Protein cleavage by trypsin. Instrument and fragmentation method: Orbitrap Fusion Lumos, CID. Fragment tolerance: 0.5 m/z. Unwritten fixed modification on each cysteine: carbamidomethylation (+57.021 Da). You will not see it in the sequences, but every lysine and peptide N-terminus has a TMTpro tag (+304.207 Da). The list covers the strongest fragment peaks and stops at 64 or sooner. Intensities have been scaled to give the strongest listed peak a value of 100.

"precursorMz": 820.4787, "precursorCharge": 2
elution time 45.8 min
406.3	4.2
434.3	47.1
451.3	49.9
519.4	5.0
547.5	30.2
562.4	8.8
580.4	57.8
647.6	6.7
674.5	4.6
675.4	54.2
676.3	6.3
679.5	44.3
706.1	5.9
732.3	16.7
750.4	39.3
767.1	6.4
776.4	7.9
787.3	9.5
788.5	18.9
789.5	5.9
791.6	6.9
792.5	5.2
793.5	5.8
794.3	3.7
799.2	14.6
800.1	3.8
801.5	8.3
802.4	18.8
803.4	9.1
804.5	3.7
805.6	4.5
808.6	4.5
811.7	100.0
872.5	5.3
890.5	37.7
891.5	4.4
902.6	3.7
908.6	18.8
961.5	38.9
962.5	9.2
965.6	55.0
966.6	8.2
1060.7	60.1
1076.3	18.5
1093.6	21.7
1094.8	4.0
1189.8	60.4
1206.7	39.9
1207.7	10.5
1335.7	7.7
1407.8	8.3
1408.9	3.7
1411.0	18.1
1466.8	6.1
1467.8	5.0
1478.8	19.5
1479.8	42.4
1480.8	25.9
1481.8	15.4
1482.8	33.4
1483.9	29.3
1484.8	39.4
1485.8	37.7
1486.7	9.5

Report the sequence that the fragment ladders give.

Neutral mass 1638.943 Da (precursor m/z 820.4787, 2+).

y ladder as read from the C-terminus, with water plus a proton (19.018) as the base:
y1 451.3: +432.3 = K(+304.21)
y2 580.4: +129.1 = E
y3 679.5: +99.1 = V
y4 750.4: +70.9 = A
y6 908.6: +158.2 = maybe A + S, or G + T; order not shown
y7 965.6: +57.0 = G
y8 1093.6: +128.0 = Q
y9 1206.7: +113.1 = L/I
Between the last y ion and the whole peptide (MH+): 433.3 = E with the terminal +304.21

b-ion ladder, read starting at the N-terminus, from a single proton (1.007):
b1 434.3: +433.3 = E with the terminal +304.21
b3 675.4: +241.1 = maybe L/I + Q; order not shown
b4 732.3: +56.9 = G
b6 890.5: +158.2 = maybe A + S, or G + T; order not shown
b7 961.5: +71.0 = A
b8 1060.7: +99.2 = V
From the last b ion to the whole peptide (MH+, less water): 561.2 = maybe E + K(+304.21); order not shown

The steps fix ELQG[gap 158.2]AVEK, where a mass stands for residues that they leave open. Read L as L or I.

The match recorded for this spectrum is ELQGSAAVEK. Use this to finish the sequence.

SA weighs 158.069, for the gap of 158.2.
Peptide mass: 1638.944 Da (calculated).

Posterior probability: 0.99
What each peak is: 451.3 [y1+], 580.4 [y2+], 679.5 [y3+], 750.4 [y4+], 908.6 [y6+], 965.6 [y7+], 1093.6 [y8+], 1206.7 [y9+], 434.3 [b1+], 675.4 [b3+], 732.3 [b4+], 890.5 [b6+], 961.5 [b7+], 1060.7 [b8+], 562.4 [y2-H2O+], 801.5 [b5-H2O+], 802.4 [b5-NH3+], 872.5 [b6-H2O+], 406.3 [a1+], 519.4 [a2+], 647.6 [a3+], 547.5 [y8++ or b2+], 811.7 [parent-H2O++], 676.3 [b3+ isotope], 803.4 [b5-NH3+ isotope], 962.5 [b7+ isotope], 966.6 [y7+ isotope], 1094.8 [y8+ isotope], 1207.7 [y9+ isotope]